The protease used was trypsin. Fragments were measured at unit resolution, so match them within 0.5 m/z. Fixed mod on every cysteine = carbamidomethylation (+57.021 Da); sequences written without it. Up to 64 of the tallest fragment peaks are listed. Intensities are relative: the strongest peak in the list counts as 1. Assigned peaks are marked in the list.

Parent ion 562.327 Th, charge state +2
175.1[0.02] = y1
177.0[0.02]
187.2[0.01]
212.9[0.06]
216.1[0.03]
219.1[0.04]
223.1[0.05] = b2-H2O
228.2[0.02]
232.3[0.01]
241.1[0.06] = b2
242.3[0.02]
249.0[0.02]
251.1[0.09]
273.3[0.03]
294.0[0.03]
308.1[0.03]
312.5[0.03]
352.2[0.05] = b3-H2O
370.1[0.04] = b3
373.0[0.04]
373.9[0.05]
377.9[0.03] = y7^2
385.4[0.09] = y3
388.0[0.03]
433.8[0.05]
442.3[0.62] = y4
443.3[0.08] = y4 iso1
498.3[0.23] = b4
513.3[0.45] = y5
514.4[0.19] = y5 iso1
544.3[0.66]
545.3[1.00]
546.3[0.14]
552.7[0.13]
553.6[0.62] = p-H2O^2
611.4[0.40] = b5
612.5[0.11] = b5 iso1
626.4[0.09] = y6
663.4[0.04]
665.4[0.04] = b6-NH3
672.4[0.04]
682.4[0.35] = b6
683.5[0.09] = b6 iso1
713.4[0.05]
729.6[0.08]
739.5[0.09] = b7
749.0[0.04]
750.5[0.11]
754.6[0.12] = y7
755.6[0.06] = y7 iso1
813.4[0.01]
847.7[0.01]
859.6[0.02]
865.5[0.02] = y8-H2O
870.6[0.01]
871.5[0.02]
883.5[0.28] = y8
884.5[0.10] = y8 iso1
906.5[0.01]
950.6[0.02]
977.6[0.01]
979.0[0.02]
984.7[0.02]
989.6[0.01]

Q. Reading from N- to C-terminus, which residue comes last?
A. R = arginine.

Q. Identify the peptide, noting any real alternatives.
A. [Delta:H(2)C(2)]-LTEQLAGPLR, 0.90

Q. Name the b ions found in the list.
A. b2, b3, b4, b5, b6 and b7.

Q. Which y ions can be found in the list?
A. y1, y3, y4, y5, y6, y7 and y8.

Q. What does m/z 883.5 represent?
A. The signal at m/z 883.5 is annotated y8: the last 8 residues (EQLAGPLR), charge 1+.

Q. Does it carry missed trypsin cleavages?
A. Zero missed sites.